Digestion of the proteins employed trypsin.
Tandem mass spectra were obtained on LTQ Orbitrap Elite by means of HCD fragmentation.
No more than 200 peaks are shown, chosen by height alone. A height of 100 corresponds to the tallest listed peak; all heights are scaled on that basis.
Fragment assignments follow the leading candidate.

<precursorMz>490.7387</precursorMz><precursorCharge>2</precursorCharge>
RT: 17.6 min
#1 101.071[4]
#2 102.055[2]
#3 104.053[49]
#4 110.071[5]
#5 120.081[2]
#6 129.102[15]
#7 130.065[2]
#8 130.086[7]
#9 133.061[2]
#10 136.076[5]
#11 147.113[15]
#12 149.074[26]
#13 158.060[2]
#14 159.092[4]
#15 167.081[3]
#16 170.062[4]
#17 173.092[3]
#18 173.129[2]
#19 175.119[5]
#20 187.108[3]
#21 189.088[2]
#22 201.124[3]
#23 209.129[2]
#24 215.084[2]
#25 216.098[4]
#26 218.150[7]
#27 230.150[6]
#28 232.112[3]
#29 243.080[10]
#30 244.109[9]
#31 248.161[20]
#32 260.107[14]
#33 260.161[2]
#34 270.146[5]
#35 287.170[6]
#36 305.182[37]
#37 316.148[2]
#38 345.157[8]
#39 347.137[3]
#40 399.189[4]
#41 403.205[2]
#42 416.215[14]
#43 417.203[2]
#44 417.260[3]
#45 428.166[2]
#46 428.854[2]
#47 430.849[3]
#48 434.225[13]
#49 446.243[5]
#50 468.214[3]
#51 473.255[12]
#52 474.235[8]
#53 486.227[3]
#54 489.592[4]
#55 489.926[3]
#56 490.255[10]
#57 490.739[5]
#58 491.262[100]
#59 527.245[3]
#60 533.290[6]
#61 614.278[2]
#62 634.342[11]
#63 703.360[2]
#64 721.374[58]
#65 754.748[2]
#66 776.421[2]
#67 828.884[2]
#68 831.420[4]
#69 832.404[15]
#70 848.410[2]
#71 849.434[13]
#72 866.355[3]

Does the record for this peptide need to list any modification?
No reportable modification.

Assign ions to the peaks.
147.113: y1 +K
218.150: y2 +A
305.182: y3 +S
434.225: y4 +E
533.290: y5 +V
634.342: y6 +T
721.374: y7 +S
849.434: y8 +Q
260.107: b2 +MQ
347.137: b3 +S
129.102: y1-H2O
130.086: y1-NH3
201.124: y2-NH3
287.170: y3-H2O
416.215: y4-H2O
417.203: y4-NH3
703.360: y7-H2O
831.420: y8-H2O
832.404: y8-NH3
243.080: b2-NH3
232.112: a2
490.739: parent 2+
189.088: int. ST
216.098: int. QS
101.071: imm Q
102.055: imm E
104.053: imm M

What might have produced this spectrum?
MQSTVESAK
Certainty: very high

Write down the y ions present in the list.
y1, y2, y3, y4, y5, y6, y7 and y8.

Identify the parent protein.
C-1-tetrahydrofolate synthase, cytoplasmic (MTHFD1, P11586), residues 284 to 292.

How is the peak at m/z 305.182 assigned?
m/z 305.182 is assigned as y3, that is, the last 3 residues (SAK), charge 1+.

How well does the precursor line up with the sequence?
Theory gives m/z 490.7395; the error is then -1.6 ppm.